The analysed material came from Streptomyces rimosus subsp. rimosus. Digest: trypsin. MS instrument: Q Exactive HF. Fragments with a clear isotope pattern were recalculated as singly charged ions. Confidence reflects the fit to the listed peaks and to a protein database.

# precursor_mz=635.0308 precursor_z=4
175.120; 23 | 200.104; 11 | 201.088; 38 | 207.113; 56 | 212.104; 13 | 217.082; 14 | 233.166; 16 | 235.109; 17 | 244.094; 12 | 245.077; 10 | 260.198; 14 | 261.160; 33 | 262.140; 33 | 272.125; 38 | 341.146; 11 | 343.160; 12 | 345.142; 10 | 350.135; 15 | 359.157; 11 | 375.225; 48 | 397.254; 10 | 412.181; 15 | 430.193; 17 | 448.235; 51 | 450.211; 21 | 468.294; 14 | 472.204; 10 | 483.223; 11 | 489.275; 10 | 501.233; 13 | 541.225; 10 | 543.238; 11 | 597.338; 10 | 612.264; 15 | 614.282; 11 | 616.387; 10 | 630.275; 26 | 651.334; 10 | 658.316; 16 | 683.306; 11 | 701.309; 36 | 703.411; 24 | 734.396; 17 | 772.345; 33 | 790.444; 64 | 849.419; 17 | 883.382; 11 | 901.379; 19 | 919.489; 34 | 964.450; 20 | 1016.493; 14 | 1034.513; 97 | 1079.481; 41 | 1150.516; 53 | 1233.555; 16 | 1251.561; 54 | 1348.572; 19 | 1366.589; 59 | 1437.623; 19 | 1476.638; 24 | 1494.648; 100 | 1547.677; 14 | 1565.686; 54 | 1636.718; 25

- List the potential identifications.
  ASAEAAEAAEAAGADTADDDHEAHLK, probability 0.99

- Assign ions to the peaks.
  {"1494.65": "y14", "1366.59": "y12", "1565.69": "y15", "1251.56": "y11", "1150.52": "y10", "1079.48": "y9", "201.09": "AE internal", "272.13": "AEA internal", "701.31": "b8", "772.35": "b9", "630.28": "b7", "1636.72": "y16", "1476.64": "y14-H2O", "964.45": "y8", "1437.62": "y13", "1348.57": "y12-H2O", "901.38": "b10", "430.19": "b5", "849.42": "y7", "734.40": "y6", "1233.56": "y25²⁺", "412.18": "b5-H2O", "612.26": "b7-H2O", "260.20": "y2", "1547.68": "y15-H2O", "468.29": "y4", "217.08": "DT internal", "501.23": "b6", "212.10": "b3-H2O", "244.09": "GAD internal", "343.16": "AEAA internal", "483.22": "b6-H2O", "200.10": "AAG internal", "683.31": "b8-H2O", "341.15": "b4-H2O", "359.16": "b4", "883.38": "y17²⁺", "397.25": "y3", "345.14": "GADT internal", "597.34": "y5"}

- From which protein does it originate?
  L-noviosyl transferase (novM2, A0ABY3YWG7), residues 65 to 90.